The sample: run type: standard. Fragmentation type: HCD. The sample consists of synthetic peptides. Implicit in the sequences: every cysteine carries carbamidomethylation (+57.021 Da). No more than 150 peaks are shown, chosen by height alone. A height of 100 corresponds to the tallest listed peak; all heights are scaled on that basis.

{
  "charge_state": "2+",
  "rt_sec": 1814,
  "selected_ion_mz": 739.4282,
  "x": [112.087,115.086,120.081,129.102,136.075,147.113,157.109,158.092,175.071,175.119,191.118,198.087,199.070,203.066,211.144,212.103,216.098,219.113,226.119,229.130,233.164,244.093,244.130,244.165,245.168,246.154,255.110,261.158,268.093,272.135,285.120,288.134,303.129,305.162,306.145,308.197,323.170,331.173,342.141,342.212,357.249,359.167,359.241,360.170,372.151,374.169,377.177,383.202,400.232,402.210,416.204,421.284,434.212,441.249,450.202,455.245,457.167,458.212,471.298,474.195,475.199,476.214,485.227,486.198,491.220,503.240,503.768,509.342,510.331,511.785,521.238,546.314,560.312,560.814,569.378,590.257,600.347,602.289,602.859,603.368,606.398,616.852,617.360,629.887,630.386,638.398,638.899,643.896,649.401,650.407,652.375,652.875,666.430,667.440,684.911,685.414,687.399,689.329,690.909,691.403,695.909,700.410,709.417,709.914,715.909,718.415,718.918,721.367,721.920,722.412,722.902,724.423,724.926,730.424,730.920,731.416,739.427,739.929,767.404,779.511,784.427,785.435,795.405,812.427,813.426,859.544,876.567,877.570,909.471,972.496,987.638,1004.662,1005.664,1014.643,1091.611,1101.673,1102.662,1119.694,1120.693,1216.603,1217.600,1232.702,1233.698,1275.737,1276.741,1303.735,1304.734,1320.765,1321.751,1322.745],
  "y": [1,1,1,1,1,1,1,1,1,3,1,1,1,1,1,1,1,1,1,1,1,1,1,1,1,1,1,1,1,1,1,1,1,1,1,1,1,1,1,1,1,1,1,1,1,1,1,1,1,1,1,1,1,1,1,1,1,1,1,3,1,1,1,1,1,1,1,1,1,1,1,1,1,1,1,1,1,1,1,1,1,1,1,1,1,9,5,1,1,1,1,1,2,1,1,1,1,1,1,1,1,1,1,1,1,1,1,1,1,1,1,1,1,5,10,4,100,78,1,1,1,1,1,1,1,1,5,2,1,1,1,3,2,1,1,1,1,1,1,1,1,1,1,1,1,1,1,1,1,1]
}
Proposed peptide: SDRDKPLPPLLAR (confidence 99%)
PTMs: none
Formula: C65H112N20O19
Calculated monoisotopic mass: 1476.8413 Da
Error: +0.4 ppm
Bonds covered: 12 of 12
Stretches of unproven order: none
Assigned peaks: 175.119 y1, 246.154 y2, 359.241 y3, 569.378 y5, 666.430 y6, 779.511 y7, 876.567 y8, 1004.662 y9, 1119.694 y10, 638.398 y11 2+, 695.909 y12 2+, 203.066 b2, 359.167 b3, 474.195 b4, 602.289 b5, 812.427 b7, 909.471 b8, 455.245 b8 2+, 503.768 b9 2+, 560.312 b10 2+, 1232.702 b11, 616.852 b11 2+, 1303.735 b12, 652.375 b12 2+, 157.109 y1-H2O, 158.092 y1-NH3, 229.130 y2-NH3, 342.212 y3-NH3, 649.401 y6-NH3, 859.544 y8-NH3, 987.638 y9-NH3, 1101.673 y10-H2O, 1102.662 y10-NH3, 629.887 y11-NH3 2+, 687.399 y12-NH3 2+, 342.141 b3-NH3, 457.167 b4-NH3, 795.405 b7-NH3, 175.071 a2, 331.173 a3, 784.427 a7, 1275.737 a12, 730.424 parent-H2O 2+, 730.920 parent-NH3 2+, 739.427 parent 2+, 211.144 int. PL, 244.130 int. DK, 272.135 int. DR, 308.197 int. PLP, 400.232 int. RDK, 421.284 int. LPPL, 112.087 R-NH3 immonium, 360.170 b3 iso1, 475.199 b4 iso1, 560.814 b10 2+ iso1, 630.386 y11-NH3 2+ iso1, 638.899 y11 2+ iso1, 650.407 y6-NH3 iso1, 652.875 b12 2+ iso1, 667.440 y6 iso1, 731.416 parent-NH3 2+ iso1, 739.929 parent 2+ iso1, 785.435 a7 iso1, 813.426 b7 iso1, 877.570 y8 iso1, 1005.664 y9 iso1, 1120.693 y10 iso1, 1233.698 b11 iso1, 1276.741 a12 iso1, 1304.734 b12 iso1